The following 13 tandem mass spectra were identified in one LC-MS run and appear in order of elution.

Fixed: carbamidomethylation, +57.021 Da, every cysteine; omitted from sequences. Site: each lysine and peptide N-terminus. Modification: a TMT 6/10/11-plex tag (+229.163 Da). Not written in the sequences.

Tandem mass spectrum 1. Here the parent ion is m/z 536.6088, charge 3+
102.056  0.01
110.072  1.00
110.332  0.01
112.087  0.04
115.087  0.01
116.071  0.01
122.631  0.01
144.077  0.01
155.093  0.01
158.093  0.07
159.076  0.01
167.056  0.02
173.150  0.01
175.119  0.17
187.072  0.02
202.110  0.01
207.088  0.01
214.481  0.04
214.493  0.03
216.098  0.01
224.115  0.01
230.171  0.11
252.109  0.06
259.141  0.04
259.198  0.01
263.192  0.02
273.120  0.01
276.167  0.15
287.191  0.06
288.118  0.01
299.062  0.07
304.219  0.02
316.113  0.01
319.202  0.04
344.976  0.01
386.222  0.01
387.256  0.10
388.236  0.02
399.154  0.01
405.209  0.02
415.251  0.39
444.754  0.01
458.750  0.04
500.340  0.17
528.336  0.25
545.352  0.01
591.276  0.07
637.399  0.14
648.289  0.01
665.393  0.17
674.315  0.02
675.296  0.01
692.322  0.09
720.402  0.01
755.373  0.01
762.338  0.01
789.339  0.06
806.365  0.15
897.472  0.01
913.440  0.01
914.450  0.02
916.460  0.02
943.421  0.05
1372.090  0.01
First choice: GQLHHNTGEETR, confident, 99%
Neutral mass: 1606.805 Da
Peak assignments:
imm(H): 110.072
b2: 415.251
b3: 528.336
y1: 175.119
a3: 500.340
b4: 665.393
y7: 806.365
y2: 276.167
a4: 637.399
tag ion: 230.171
a2: 387.256
y6: 692.322
y5: 591.276
y1-NH3: 158.093
int HN: 252.109
y7-NH3: 789.339
b1: 287.191
y8: 943.421
y2-NH3: 259.141
imm(R-NH3): 112.087
b6++: 458.750
y3: 405.209
y6-H2O: 674.315
int GE: 187.072
int GEE: 316.113
int TG: 159.076
int NT: 216.098
imm(E): 102.056
int TGE: 288.118
int HN-CO: 224.115
y6-NH3: 675.296
a1: 259.198
int NTG: 273.120

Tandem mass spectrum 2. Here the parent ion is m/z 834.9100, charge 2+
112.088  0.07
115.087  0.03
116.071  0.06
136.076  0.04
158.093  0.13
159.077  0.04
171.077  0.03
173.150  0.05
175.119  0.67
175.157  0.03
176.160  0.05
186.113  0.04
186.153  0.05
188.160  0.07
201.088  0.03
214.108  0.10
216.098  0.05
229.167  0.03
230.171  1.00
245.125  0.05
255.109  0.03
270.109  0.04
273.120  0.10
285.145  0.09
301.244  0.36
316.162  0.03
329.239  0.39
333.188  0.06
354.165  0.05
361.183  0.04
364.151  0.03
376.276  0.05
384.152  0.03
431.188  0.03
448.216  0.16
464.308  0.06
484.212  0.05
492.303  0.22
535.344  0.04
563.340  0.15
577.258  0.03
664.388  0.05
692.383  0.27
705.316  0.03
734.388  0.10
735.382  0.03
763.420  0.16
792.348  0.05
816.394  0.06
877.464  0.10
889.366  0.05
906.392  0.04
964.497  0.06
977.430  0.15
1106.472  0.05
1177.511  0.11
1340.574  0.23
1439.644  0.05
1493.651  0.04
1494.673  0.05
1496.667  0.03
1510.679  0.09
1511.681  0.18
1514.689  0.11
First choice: VYAEANSQESADR, confident, 99%
Neutral mass: 1667.805 Da
Peak assignments:
tag ion: 230.171
y1: 175.119
b1: 329.239
a1: 301.244
b4: 692.383
y12: 1340.574
b2: 492.303
y4: 448.216
b5: 763.420
b3: 563.340
y9: 977.430
y1-NH3: 158.093
y11: 1177.511
y2-NH3: 273.120
b6: 877.464
imm(R-NH3): 112.088
b7: 964.497
a2: 464.308
int SQ: 216.098
y10: 1106.472
a4: 664.388
y7: 792.348
y8-NH3: 889.366
y8: 906.392
int SA: 159.077
imm(Y): 136.076
y3: 361.183
a3: 535.344
y5: 577.258
int AE: 201.088
y6: 705.316
int YAE: 364.151
y4-NH3: 431.188

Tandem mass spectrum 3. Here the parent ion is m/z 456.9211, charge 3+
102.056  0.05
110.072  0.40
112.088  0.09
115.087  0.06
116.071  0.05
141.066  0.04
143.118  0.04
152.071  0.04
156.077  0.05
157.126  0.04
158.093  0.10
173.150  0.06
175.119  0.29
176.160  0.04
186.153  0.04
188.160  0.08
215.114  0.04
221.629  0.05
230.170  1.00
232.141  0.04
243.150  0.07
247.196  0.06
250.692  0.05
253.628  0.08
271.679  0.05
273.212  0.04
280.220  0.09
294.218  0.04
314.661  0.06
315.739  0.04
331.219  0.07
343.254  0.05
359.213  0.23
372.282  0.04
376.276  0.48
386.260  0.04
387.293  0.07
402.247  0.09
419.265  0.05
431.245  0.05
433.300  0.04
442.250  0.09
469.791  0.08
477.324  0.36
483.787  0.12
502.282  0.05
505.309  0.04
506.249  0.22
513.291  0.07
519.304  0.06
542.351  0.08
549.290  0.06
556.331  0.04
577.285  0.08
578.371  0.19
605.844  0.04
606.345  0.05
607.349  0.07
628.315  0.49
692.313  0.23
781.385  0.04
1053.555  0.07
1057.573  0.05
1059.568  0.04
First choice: EM[Oxidation]ADVTTK, confident, 99%
Neutral mass: 1367.741 Da
Peak assignments:
tag ion: 230.170
b4-CH4SO: 628.315
y1: 376.276
y2: 477.324
b1: 359.213
b4: 692.313
b2: 506.249
y3: 578.371
b2-CH4SO: 442.250
b3: 577.285
a1: 331.219
b3-CH4SO: 513.291
a3: 549.290
imm(E): 102.056

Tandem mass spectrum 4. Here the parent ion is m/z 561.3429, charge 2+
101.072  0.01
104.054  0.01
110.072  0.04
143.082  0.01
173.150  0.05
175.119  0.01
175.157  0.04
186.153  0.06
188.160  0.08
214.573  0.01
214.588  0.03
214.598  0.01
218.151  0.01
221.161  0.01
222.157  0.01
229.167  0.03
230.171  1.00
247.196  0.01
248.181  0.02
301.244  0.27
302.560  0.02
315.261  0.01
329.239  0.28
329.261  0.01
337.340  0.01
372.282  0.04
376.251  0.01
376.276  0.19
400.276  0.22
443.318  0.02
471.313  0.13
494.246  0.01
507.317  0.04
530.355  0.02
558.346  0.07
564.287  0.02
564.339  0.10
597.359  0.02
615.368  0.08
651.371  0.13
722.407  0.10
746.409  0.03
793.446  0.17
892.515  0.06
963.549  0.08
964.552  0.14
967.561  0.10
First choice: GIASGMK, confident, 98%
Neutral mass: 1120.671 Da
Peak assignments:
tag ion: 230.171
b2: 400.276
y1: 376.276
y4: 651.371
b3: 471.313
y3: 564.339
y5: 722.407
b5: 615.368
b4: 558.346
y2: 507.317
a2: 372.282
b6: 746.409
a3: 443.318
b5-H2O: 597.359
imm(M): 104.054

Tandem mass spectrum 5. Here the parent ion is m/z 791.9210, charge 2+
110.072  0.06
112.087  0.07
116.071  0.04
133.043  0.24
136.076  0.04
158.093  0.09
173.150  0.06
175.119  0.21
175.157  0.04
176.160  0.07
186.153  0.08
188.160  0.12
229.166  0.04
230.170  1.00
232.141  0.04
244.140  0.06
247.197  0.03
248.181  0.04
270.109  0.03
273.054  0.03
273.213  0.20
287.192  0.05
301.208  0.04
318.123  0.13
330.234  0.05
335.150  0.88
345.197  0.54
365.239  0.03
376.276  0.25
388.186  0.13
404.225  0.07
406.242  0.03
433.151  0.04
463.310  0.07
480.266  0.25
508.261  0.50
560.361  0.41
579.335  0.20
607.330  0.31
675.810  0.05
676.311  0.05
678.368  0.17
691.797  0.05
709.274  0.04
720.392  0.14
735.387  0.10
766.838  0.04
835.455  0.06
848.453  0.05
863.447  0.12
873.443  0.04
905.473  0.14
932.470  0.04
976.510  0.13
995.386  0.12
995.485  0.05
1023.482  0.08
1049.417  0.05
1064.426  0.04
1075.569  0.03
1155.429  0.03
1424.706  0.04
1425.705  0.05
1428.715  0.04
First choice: DYVAGGACPSK, confident, 99%
Neutral mass: 1581.827 Da
Peak assignments:
tag ion: 230.170
b1: 345.197
b2: 508.261
y3: 560.361
b3: 607.330
y1: 376.276
a2: 480.266
imm(C(cam)): 133.043
a3: 579.335
b4: 678.368
y4: 720.392
y7: 905.473
y8: 976.510
b7: 863.447
b5: 735.387
b8: 1023.482
y2: 463.310
a7: 835.455
a8: 995.485
y6: 848.453
imm(Y): 136.076
y9: 1075.569

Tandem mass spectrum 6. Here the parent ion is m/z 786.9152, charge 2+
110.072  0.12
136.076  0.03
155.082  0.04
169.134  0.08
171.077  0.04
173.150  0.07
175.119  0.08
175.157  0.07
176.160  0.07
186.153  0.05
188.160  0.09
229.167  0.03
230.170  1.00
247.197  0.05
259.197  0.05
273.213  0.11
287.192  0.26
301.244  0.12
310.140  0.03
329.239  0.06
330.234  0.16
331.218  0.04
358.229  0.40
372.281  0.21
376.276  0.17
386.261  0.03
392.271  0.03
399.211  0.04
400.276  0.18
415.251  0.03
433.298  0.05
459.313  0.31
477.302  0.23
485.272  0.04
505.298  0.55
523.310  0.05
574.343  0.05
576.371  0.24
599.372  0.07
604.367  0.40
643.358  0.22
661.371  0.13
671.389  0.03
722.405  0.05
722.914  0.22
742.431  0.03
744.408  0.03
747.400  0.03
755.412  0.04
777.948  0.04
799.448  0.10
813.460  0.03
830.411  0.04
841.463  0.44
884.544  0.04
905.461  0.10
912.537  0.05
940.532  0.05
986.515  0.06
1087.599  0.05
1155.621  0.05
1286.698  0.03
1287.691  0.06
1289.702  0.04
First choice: QFVPM[Oxidation]SDM[Oxidation]K, confident, 98%
Neutral mass: 1571.816 Da
Peak assignments:
tag ion: 230.170
b2: 505.298
b3: 604.367
b1: 358.229
y2-CH4SO: 459.313
a3: 576.371
a2: 477.302
y1: 376.276
a1: 330.234
y4-CH4SO: 661.371
y6-CH4SO: 905.461
b7-CH4SO: 986.515
y2: 523.310
y3-CH4SO: 574.343

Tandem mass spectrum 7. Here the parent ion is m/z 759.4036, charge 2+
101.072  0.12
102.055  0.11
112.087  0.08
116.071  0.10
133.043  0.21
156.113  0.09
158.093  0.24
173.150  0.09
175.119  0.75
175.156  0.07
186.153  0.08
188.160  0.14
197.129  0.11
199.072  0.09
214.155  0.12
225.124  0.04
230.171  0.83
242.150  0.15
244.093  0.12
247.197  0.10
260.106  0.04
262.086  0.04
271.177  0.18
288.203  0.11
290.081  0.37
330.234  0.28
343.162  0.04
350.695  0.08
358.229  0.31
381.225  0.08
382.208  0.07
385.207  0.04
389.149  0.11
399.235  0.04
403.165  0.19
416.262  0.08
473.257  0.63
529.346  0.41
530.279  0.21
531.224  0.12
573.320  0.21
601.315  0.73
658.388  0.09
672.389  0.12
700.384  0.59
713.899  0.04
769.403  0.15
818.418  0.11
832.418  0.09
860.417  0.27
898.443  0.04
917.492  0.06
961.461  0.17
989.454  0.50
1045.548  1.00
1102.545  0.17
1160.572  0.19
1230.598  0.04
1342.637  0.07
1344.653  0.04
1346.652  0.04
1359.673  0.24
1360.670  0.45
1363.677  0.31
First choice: QDGAVCELQIR, confident, 99%
Neutral mass: 1516.793 Da
Peak assignments:
y9: 1045.548
tag ion: 230.171
y1: 175.119
b4: 601.315
b2: 473.257
b5: 700.384
b7: 989.454
y4: 529.346
int CE: 290.081
b1: 358.229
a1: 330.234
b6: 860.417
y1-NH3: 158.093
a4: 573.320
imm(C(cam)): 133.043
b3: 530.279
int CEL: 403.165
y10: 1160.572
y2-NH3: 271.177
b8: 1102.545
a7: 961.461
int LQ: 242.150
a5: 672.389
int DGA: 244.093
int CELQ: 531.224
int LQ-CO: 214.155
imm(Q): 101.072
int VCE: 389.149
imm(E): 102.055
y6: 818.418
y2: 288.203
y5: 658.388
a6: 832.418
imm(R-NH3): 112.087
y3: 416.262
y7: 917.492
int CE-CO: 262.086
int VC: 260.106
int DGAV: 343.162
y3-NH3: 399.235
b9: 1230.598

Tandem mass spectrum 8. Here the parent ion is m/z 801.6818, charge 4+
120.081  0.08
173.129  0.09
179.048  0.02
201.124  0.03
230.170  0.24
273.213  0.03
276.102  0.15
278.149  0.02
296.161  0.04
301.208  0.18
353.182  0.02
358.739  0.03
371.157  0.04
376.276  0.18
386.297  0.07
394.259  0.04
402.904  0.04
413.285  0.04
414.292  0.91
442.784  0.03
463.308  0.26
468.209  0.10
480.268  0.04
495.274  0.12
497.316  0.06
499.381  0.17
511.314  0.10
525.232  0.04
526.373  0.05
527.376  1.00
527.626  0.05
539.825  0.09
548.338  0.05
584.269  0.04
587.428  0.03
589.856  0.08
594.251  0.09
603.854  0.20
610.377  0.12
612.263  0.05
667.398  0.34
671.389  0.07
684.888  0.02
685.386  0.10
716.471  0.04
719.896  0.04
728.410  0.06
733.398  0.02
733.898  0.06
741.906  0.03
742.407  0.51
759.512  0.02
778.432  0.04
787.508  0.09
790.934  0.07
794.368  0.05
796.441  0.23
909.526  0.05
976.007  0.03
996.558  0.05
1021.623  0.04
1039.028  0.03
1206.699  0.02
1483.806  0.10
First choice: KEAPHGQYNPPTGDGSLSIEGFSK, confident, 99%
Neutral mass: 3202.698 Da
Peak assignments:
b9++: 742.407
y4: 667.398
y2: 463.308
tag ion: 230.170
y5: 796.441
b7++: 603.854
y1: 376.276
y3: 610.377
b9+++: 495.274
b9: 1483.806
b5++: 511.314
int PPTGD: 468.209
b8++: 685.386
b6++: 539.825
int SL-CO: 173.129
b3: 787.508
imm(F): 120.081
b10++: 790.934
b9-NH3++: 733.898
b10+++: 527.626
y7: 996.558
y6: 909.526
b2: 716.471
b7+++: 402.904
int PPTGDG: 525.232
int PPT: 296.161
b3++: 394.259
y5-H2O: 778.432
b5: 1021.623
int PTGD: 371.157
int SL: 201.124
b14++: 976.007
b16-H2O++: 1039.028
b2++: 358.739
b4++: 442.784
b1: 587.428
b7: 1206.699
b9-H2O++: 733.398
int PPTG: 353.182
int PPT-H2O: 278.149
a3: 759.512

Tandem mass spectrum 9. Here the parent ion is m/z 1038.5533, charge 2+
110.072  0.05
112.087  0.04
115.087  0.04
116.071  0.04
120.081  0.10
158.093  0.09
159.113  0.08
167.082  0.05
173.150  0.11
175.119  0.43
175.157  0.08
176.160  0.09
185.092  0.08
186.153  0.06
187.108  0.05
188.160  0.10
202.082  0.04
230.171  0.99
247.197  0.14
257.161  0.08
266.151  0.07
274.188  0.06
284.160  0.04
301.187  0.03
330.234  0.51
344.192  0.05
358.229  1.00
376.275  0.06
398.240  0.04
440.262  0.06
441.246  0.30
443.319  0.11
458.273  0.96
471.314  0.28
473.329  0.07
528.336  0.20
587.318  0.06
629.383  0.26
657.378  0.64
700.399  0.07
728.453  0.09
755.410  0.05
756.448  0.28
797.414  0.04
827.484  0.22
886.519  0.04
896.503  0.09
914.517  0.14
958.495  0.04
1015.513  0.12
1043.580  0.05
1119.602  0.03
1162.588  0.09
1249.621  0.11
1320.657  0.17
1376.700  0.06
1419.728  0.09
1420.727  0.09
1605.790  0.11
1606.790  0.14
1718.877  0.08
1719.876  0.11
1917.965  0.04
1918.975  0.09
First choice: QLGEVASFGGSNIEPSVR, confident, 99%
Neutral mass: 2075.092 Da
Peak assignments:
b1: 358.229
tag ion: 230.171
y4: 458.273
b4: 657.378
a1: 330.234
y1: 175.119
y4-NH3: 441.246
b5: 756.448
b2: 471.314
a4: 629.383
b6: 827.484
b3: 528.336
y13: 1320.657
y16 iso1: 1606.790
b7: 914.517
y10: 1015.513
y12: 1249.621
y16: 1605.790
a2: 443.319
y17 iso1: 1719.876
imm(F): 120.081
a5: 728.453
y14 iso1: 1420.727
y1-NH3: 158.093
b7-H2O: 896.503
y11: 1162.588
y14: 1419.728
y17: 1718.877
y2-NH3: 257.161
int PS: 185.092
int SV-CO: 159.113
int PSV-H2O: 266.151
y6: 700.399
y5: 587.318
b12: 1376.700
y2: 274.188
y4-H2O: 440.262
int PS-H2O: 167.082
int SV: 187.108
y3-NH3: 344.192
b8-H2O: 1043.580
y7-NH3: 797.414
imm(R-NH3): 112.087
a7: 886.519
int PSV: 284.160
y9: 958.495
int SN: 202.082

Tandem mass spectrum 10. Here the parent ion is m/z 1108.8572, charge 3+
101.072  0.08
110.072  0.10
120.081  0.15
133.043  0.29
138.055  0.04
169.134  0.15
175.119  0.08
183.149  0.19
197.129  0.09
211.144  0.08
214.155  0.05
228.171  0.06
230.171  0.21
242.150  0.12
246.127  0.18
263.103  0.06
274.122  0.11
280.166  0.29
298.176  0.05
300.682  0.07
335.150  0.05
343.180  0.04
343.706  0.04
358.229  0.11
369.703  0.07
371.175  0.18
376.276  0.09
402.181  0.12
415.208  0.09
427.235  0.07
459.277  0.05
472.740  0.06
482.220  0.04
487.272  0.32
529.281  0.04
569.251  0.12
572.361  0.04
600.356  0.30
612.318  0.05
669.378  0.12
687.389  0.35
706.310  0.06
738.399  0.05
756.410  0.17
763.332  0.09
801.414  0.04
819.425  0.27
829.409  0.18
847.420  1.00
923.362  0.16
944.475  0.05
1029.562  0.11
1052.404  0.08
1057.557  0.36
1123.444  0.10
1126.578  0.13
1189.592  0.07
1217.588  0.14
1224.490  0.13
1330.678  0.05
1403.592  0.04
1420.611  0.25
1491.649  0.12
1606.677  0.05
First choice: QELSCPLCLQLFDAPVTAECGHSFCR, confident, 99%
Neutral mass: 3323.550 Da
Peak assignments:
b5: 847.420
b7: 1057.557
b4: 687.389
b2: 487.272
b3: 600.356
imm(C(cam)): 133.043
int PVT-H2O: 280.166
a5: 819.425
y12: 1420.611
tag ion: 230.171
int PL-CO: 183.149
b5-H2O: 829.409
int CPL: 371.175
int LC-CO: 246.127
y7: 923.362
imm(F): 120.081
int PV-CO: 169.134
b8: 1217.588
y10: 1224.490
b4-H2O: 669.378
y13: 1491.649
y4: 569.251
int CLQ: 402.181
int LQ: 242.150
b1: 358.229
a7: 1029.562
int LC: 274.122
imm(H): 110.072
y9: 1123.444
y6: 763.332
int PV: 197.129
y1: 175.119
int PL: 211.144
y8: 1052.404
imm(Q): 101.072
a8: 1189.592
y5: 706.310
int FD: 263.103
y14: 1606.677
b6: 944.475
int PVT: 298.176
int LQ-CO: 214.155
int PLCLQ: 612.318
b9: 1330.678
a2: 459.277
y2: 335.150
y3: 482.220
a3: 572.361
y12-NH3: 1403.592

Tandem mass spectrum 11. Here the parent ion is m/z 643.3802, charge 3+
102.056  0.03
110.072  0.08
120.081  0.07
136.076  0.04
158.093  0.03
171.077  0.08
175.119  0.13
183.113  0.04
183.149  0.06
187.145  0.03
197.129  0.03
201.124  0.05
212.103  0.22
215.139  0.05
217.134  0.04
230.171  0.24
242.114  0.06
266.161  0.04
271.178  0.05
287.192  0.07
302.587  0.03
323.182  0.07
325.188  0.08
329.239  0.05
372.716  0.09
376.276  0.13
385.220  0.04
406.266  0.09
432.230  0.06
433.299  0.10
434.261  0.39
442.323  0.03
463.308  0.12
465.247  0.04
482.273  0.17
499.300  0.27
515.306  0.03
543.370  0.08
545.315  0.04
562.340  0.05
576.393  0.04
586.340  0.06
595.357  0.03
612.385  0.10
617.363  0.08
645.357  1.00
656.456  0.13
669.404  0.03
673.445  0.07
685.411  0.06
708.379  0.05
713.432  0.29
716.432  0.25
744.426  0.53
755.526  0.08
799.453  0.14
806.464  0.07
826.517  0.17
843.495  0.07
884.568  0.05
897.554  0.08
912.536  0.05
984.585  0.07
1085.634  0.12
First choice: GFPNVVTSAITLPNIR, confident, 99%
Neutral mass: 1927.119 Da
Peak assignments:
b4: 645.357
b5: 744.426
b2: 434.261
y6: 713.432
y4: 499.300
a5: 716.432
tag ion: 230.171
int PN: 212.103
y7: 826.517
y4-NH3: 482.273
y1: 175.119
y10: 1085.634
y5: 612.385
a2: 406.266
int LPN: 325.188
a4: 617.363
y8: 897.554
imm(F): 120.081
y9: 984.585
b1: 287.192
b6: 843.495
int IT: 215.139
y2-NH3: 271.178
int VT: 201.124
y3-NH3: 385.220
int VT-H2O: 183.113
int IT-CO: 187.145
int IT-H2O: 197.129
y5-NH3: 595.357
y1-NH3: 158.093

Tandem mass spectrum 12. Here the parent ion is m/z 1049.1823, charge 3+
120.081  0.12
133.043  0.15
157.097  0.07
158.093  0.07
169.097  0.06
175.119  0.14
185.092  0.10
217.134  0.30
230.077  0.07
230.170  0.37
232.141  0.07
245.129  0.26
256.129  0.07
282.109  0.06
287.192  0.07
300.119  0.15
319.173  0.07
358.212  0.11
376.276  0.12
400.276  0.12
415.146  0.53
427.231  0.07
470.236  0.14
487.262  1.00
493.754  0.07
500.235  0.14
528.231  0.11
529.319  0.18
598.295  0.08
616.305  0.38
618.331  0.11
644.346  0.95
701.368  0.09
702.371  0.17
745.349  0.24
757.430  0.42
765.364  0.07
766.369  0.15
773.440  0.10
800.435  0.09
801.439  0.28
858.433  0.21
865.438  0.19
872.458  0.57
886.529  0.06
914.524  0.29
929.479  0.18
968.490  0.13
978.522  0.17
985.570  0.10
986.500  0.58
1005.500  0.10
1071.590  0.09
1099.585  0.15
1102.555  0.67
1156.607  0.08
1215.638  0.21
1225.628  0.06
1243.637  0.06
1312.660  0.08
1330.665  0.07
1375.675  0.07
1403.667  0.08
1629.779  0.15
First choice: GLEDLDGGLGSCLPSDDLPFLEEPASGR, confident, 99%
Neutral mass: 3144.525 Da
Peak assignments:
y5: 487.262
b4: 644.346
y10: 1102.555
b8: 986.500
b6: 872.458
int PSDD: 415.146
b5: 757.430
y6: 616.305
tag ion: 230.170
int PF-CO: 217.134
int PF: 245.129
y7: 745.349
y8: 858.433
y11: 1215.638
b3: 529.319
b7: 929.479
b9: 1099.585
imm(C(cam)): 133.043
y15: 1629.779
int PSD: 300.119
y1: 175.119
y5-NH3: 470.236
b8-H2O: 968.490
imm(F): 120.081
b2: 400.276
int PSDDL: 528.231
int LPF: 358.212
int PS: 185.092
y9: 1005.500
a9: 1071.590
b10: 1156.607
b12: 1403.667
y12-H2O: 1312.660
y6-H2O: 598.295
y2: 232.141
b1: 287.192
int PAS: 256.129
int PS-CO: 157.097
y12: 1330.665
a12: 1375.675
y3: 319.173
y1-NH3: 158.093
int DGG: 230.077
int PA: 169.097
b11: 1243.637
b11-H2O: 1225.628
int PSD-H2O: 282.109

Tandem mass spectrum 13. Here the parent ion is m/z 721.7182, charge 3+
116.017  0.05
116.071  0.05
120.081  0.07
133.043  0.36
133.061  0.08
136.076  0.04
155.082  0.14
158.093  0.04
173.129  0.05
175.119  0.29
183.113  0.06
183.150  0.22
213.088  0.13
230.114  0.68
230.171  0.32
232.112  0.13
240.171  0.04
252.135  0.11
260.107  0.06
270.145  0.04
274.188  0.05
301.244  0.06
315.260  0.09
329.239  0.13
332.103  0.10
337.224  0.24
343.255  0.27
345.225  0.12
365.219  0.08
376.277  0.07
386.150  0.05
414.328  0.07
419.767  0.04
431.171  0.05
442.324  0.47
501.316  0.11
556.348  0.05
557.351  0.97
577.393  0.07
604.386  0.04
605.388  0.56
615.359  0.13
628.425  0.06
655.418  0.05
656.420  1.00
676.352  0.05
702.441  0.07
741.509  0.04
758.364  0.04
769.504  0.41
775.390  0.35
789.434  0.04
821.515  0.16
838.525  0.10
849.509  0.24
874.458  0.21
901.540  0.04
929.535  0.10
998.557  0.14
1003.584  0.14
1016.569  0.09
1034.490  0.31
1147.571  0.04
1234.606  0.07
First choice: VLDVLCSLCVCNGVAVR, confident, 99%
Neutral mass: 2162.133 Da
Peak assignments:
b4: 656.420
b3: 557.351
b2: 442.324
b5: 769.504
imm(C(cam)): 133.043
y7: 775.390
tag ion: 230.171
y9: 1034.490
y1: 175.119
y8: 874.458
b7-H2O: 998.557
b1: 329.239
y6: 615.359
int CV-CO: 232.112
y3: 345.225
y5: 501.316
b6: 929.535
int CNG: 332.103
b7: 1016.569
y11: 1234.606
a2: 414.328
a4: 628.425
a1: 301.244
int CV: 260.107
int VCNG: 431.171
y2: 274.188
y7-NH3: 758.364
a6: 901.540
y1-NH3: 158.093
a5: 741.509
y10: 1147.571

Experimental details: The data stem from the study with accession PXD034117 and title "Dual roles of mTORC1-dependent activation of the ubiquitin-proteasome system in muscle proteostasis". Organism: Mus musculus. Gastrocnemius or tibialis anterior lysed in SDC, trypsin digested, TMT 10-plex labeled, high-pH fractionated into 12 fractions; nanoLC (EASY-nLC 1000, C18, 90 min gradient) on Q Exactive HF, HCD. Sample conditions: material: skeletal muscle. Cleaved with trypsin. Spectra were acquired on Q Exactive HF.